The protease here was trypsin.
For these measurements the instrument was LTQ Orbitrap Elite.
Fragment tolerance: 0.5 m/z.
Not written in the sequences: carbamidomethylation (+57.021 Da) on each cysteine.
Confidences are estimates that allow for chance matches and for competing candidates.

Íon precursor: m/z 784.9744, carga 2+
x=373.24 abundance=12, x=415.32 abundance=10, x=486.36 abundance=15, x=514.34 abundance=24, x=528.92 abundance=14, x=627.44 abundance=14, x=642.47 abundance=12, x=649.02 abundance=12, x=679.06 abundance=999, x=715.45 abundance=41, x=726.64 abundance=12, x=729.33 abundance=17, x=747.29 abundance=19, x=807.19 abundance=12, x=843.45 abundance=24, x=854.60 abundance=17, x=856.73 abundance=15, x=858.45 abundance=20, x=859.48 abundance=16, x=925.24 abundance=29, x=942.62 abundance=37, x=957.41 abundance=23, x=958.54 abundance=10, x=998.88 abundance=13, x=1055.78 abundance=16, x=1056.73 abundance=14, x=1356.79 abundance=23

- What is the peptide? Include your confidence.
  VIPGFIVQGGDILLK (99%)

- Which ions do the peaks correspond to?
  514.34 → b5
627.44 → b6
679.06 → y13(2+)
715.45 → y7
843.45 → y8
854.60 → b8
942.62 → y9
1356.79 → y13

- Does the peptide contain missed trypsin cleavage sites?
  None.

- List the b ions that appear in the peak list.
  b5, b6 and b8.

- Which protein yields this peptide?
  Peptidyl-prolyl cis-trans isomerase (Tb07.28B13.640, Q57WF8), residues 86 to 100.

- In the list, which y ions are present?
  y7, y8, y9 and y13.